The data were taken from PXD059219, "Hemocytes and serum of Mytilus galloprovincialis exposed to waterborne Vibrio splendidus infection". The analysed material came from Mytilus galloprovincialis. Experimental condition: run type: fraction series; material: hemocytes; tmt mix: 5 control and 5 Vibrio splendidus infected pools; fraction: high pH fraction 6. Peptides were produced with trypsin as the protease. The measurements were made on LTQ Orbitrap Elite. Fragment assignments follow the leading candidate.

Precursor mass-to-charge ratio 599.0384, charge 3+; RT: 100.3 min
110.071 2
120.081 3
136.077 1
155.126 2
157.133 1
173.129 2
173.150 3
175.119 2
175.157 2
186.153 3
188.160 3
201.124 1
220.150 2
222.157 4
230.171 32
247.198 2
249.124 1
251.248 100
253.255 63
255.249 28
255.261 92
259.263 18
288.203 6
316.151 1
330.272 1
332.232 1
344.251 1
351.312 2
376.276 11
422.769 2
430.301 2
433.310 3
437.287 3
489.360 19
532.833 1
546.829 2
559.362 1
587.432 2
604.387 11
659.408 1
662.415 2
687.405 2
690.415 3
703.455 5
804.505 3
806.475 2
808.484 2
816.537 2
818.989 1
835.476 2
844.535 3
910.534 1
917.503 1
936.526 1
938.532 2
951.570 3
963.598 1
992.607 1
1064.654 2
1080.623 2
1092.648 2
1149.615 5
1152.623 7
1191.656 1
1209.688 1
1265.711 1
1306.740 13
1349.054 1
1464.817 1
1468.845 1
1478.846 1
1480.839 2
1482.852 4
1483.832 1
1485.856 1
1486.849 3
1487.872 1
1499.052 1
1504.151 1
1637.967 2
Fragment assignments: {"y1": 376.276, "y2": 489.360, "y3": 604.387, "y4": 703.455, "y5": 804.505, "y6": 951.570, "y7": 1080.623, "b1": 587.432, "b3": 844.535, "b3²⁺": 422.769, "b5": 1092.648, "b5²⁺": 546.829, "b7": 1306.740, "y8-NH3": 1191.656, "a3": 816.537, "a5": 1064.654, "F immonium": 120.081, "intact tag": 230.171}
Candidates, best first:
* [TMT6plex]-K[TMT6plex]QEFTVDIK[TMT6plex]: confident, 99%
PTMs: a TMT 6/10/11-plex tag on the N-terminus, a TMT 6/10/11-plex tag on K1 and a TMT 6/10/11-plex tag on K9
Formula: C74[13C]12H142N15[15N]3O22
Calculated mass: 1794.0860 Da
Precursor mass error: +4.1 ppm
Intensity explained: 22%
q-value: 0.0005
From protein: Calponin-homology (CH) domain-containing protein (MGAL_10B092334B, A0A8B6CEG0)
Location: 1504-1512
Species: Mytilus galloprovincialis
Observed mass: 1794.093 Da
Stretches of unproven order: none